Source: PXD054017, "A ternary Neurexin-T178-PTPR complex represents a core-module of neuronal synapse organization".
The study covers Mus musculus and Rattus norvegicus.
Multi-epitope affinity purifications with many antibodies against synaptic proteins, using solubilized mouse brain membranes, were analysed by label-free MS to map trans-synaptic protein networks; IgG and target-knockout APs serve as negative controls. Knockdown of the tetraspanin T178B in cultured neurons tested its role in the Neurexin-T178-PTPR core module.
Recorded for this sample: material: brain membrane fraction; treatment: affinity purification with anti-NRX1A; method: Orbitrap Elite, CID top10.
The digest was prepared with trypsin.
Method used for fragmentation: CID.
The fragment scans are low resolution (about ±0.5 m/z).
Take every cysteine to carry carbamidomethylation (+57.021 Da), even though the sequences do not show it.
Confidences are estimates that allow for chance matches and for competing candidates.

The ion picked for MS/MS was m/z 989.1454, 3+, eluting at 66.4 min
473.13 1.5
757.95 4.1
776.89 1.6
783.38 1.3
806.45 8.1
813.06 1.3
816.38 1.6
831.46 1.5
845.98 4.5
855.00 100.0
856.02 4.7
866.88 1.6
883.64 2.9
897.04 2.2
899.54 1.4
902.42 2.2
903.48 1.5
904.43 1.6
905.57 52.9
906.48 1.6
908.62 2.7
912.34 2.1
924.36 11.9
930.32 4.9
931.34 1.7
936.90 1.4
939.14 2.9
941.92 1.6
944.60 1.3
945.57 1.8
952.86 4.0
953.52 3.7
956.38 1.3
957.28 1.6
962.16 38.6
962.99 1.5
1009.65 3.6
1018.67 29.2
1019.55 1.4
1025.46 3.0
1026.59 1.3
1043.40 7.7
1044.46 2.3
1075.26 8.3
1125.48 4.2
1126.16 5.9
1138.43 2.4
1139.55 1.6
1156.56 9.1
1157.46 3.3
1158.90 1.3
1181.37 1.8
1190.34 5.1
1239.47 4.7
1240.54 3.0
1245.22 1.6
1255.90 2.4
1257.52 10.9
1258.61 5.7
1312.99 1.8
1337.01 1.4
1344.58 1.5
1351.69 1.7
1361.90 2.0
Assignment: GGEPDMETLILTPPPGTAGLDEEGEAGRR, probability 0.99
Mods: none
Mass error: +0.3 ppm
Matched intensity: 78%
Cleavages seen: 9 of 28
Stretches of unproven order: G1-M6, P15-R29
Fragment assignments:
757.95,y15^2
806.45,y16^2
855.00,y17^2
905.57,y18^2
912.34,b9-18
930.32,b9
931.34,b9 isotope
962.16,y19^2
1009.65,y20-18^2
1018.67,y20^2
1025.46,b10-18
1026.59,b10-18 isotope
1043.40,b10
1044.46,b10 isotope
1075.26,y21^2
1125.48,y22^2
1138.43,b11-18
1139.55,b11-18 isotope
1156.56,b11
1157.46,b11 isotope
1190.34,y23^2
1239.47,b12-18
1240.54,b12-18 isotope
1257.52,b12
1258.61,b12 isotope